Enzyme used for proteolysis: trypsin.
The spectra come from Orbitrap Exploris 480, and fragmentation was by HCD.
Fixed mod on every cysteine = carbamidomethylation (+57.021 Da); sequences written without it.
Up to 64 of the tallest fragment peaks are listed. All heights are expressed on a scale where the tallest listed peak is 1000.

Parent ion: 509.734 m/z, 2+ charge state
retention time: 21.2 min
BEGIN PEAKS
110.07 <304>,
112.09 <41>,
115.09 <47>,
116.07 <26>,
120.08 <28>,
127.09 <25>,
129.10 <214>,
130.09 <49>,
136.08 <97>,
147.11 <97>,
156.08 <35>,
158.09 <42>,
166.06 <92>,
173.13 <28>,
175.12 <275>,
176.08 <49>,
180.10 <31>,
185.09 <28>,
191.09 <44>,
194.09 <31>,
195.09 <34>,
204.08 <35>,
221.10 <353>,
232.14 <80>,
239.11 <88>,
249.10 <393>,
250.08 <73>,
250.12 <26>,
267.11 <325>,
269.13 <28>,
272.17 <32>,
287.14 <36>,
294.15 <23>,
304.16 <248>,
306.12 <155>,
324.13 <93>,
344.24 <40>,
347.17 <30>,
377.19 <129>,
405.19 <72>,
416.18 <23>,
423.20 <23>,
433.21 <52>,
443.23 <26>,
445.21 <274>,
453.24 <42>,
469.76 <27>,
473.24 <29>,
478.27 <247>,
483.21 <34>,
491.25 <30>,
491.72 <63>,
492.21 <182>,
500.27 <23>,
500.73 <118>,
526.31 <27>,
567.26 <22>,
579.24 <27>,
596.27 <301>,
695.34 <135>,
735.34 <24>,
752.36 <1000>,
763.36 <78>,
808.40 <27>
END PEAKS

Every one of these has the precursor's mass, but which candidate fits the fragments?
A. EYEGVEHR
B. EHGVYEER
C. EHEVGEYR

Choice B (EHGVYEER). Series b and y, matched ions: 2 for A, 10 for B and 4 for C.

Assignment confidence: very high, 99%
Annotation:
m/z 175.12: y1
m/z 304.16: y2
m/z 433.21: y3
m/z 596.27: y4
m/z 695.34: y5
m/z 752.36: y6
m/z 445.21: y7²⁺
m/z 267.11: b2
m/z 324.13: b3
m/z 423.20: b4
m/z 158.09: y1-NH3
m/z 287.14: y2-NH3
m/z 416.18: y3-NH3
m/z 579.24: y4-NH3
m/z 735.34: y6-NH3
m/z 249.10: b2-H2O
m/z 306.12: b3-H2O
m/z 405.19: b4-H2O
m/z 239.11: a2
m/z 500.73: parent-H2O²⁺
m/z 195.09: HG internal
m/z 110.07: Imm-H
m/z 112.09: Imm-R-NH3
m/z 136.08: Imm-Y